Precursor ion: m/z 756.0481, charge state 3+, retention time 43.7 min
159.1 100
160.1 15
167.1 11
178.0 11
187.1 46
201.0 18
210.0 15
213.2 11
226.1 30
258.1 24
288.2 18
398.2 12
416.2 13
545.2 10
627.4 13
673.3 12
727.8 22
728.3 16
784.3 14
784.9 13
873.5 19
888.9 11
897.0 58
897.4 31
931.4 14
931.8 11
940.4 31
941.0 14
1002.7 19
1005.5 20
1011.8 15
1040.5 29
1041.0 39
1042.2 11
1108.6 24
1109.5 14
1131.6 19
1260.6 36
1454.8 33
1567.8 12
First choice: SVAESPQLH[Carbamidomethyl]EEESLKEQLR [moderate]
Peaks accounted for:
159.1 100 a2
160.1 15 unassigned
167.1 11 unassigned
178.0 11 unassigned
187.1 46 b2
201.0 18 unassigned
210.0 15 unassigned
213.2 11 unassigned
226.1 30 unassigned
258.1 24 b3
288.2 18 y2
398.2 12 y3-H2O
416.2 13 y3
545.2 10 y4
627.4 13 y15³⁺
673.3 12 y5
727.8 22 y11²⁺
728.3 16 unassigned
784.3 14 y12²⁺
784.9 13 unassigned
873.5 19 y7
888.9 11 unassigned
897.0 58 y14²⁺
897.4 31 unassigned
931.4 14 unassigned
931.8 11 unassigned
940.4 31 y15²⁺
941.0 14 unassigned
1002.7 19 y8
1005.5 20 y16²⁺
1011.8 15 unassigned
1040.5 29 y17²⁺
1041.0 39 unassigned
1042.2 11 unassigned
1108.6 24 unassigned
1109.5 14 unassigned
1131.6 19 y9
1260.6 36 y10
1454.8 33 y11
1567.8 12 y12

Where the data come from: For digestion, trypsin was used. The spectra were recorded with HCD fragmentation. Fragment m/z values are accurate only to about 0.5.